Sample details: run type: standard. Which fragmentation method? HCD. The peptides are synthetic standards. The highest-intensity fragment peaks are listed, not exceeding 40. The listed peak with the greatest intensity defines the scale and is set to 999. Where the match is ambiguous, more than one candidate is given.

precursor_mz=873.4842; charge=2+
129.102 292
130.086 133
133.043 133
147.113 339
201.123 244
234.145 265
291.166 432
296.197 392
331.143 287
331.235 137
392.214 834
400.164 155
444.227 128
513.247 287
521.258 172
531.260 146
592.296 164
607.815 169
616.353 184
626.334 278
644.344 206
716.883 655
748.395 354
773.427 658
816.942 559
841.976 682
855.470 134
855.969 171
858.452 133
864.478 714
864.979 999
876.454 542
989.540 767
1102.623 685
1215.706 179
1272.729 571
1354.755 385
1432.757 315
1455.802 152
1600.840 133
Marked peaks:
* 147.113 = y1 +K
* 234.145 = y2 +S
* 291.166 = y3 +G
* 392.214 = y4 +T
* 521.258 = y5 +E
* 592.296 = y6 +A
* 748.395 = y7 +R
* 876.454 = y8 +Q
* 989.540 = y9 +L
* 1102.623 = y10 +L
* 1215.706 = y11 +L
* 1272.729 = y12 +G
* 1432.757 = y13 +C[+57.0215]
* 716.883 = y13++
* 773.427 = y14++ +L
* 816.942 = y15++ +S
* 201.123 = b2 +LS
* 531.260 = b5 +LC[+57.0215]G
* 644.344 = b6 +L
* 1354.755 = b12
* 1455.802 = b13 +T
* 129.102 = y1-H2O
* 130.086 = y1-NH3
* 858.452 = y8-H2O
* 296.197 = b3-H2O
* 513.247 = b5-H2O
* 626.334 = b6-H2O
* 616.353 = a6
* 864.478 = prec-H2O++
* 864.979 = prec-NH3++
* 331.143 = internal-LC[+57.0215]G
* 444.227 = internal-LC[+57.0215]GL
* 133.043 = C(cam) immonium
Rank 1: LSLC[+57.0215]GLLLQRAETGSK [99%]
Chemical formula: C74H132N22O24S | Matched intensity: 89% | Bonds covered: 15 of 15 | Precursor neutral mass: 1744.954 Da